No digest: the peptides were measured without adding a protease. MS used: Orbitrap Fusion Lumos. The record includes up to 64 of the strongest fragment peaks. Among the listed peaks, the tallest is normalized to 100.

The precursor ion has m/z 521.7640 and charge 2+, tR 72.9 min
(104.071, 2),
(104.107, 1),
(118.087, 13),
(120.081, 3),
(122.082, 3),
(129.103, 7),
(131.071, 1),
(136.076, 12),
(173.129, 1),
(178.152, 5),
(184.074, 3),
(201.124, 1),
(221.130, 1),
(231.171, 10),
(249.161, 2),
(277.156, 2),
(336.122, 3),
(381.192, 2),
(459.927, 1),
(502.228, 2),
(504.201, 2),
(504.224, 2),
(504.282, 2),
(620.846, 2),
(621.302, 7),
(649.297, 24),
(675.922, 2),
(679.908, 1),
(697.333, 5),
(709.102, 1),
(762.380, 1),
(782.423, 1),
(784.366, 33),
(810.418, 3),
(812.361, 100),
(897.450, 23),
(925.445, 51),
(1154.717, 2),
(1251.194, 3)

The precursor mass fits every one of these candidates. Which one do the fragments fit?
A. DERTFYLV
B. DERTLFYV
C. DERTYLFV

Answer: A

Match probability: 99%
Matched peaks: y1 118.09 | immonium F 120.08 | immonium Y 136.08 | y2 231.17 | int YL-CO 249.16 | int YL 277.16 | b4 502.23 | a5 621.30 | b5 649.30 | a6 784.37 | b6 812.36 | a7 897.45 | b7 925.45